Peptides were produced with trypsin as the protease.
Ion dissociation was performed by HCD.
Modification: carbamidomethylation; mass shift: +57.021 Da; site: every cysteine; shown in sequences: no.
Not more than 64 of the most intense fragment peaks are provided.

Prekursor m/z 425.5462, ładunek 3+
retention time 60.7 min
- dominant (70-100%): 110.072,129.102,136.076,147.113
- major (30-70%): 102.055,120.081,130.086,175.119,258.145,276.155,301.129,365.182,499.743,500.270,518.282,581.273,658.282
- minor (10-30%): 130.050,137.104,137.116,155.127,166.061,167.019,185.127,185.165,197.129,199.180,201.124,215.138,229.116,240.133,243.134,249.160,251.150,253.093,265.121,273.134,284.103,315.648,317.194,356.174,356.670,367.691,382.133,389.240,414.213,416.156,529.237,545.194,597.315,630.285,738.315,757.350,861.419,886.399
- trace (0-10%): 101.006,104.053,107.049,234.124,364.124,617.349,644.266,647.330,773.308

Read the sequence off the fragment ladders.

A precursor at m/z 425.5462 with charge 3+ means a neutral mass of 1273.617 Da.

From the C-terminus, the y series, with water plus one proton (19.018) as its origin:
y1 147.113: +128.095 = K
y2 276.155: +129.042 = E
y3 389.240: +113.085 = L/I
y4 518.282: +129.042 = E
y5 617.349: +99.067 = V
y7 861.419: +244.070 = a gap that fits D + E, or M(+15.99) + P (order open)
Step from the last y ion to MH+: 413.21 = a gap, left open

b series from the N-terminal end, starting value H+ (1.007):
b? 414.213: +413.206 = a gap, left open
b? 529.237: +115.024 = maybe D
b? 658.282: +129.045 = E
b? 757.350: +99.068 = V
b? 886.399: +129.049 = E
From the final b ion to the whole peptide (MH+ minus water): 370.21 = a gap, left open

Partial sequence: [413.206 Da][115.024 Da]EVELEK. Any L could be I.

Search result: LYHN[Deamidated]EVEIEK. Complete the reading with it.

413.206: LYH, 413.206 by calculation
115.024: N[Deamidated], 115.027 by calculation
Whole peptide: calculated 1273.619 Da, measured 1273.617.

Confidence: almost certain
Matched peaks: 147.113 (y1+) | 276.155 (y2+) | 389.240 (y3+) | 518.282 (y4+) | 617.349 (y5+) | 861.419 (y7+) | 499.743 (y8++) | 581.273 (y9++) | 414.213 (b3+) | 529.237 (b4+) | 265.121 (b4++) | 658.282 (b5+) | 757.350 (b6+) | 886.399 (b7+) | 129.102 (y1-H2O+) | 130.086 (y1-NH3+) | 258.145 (y2-H2O+) | 500.270 (y4-H2O+) | 249.160 (a2+) | 630.285 (a5+) | 201.124 (int(EV-CO)) | 215.138 (int(EI-CO)) | 229.116 (int(EV)) | 243.134 (int(EI)) | 253.093 (int(HN[Deamidated])) | 273.134 (int(YH-CO)) | 301.129 (int(YH)) | 364.124 (int(HN[Deamidated]E-H2O)) | 382.133 (int(HN[Deamidated]E)) | 416.156 (int(YHN[Deamidated])) | 102.055 (E immonium) | 110.072 (H immonium) | 136.076 (Y immonium)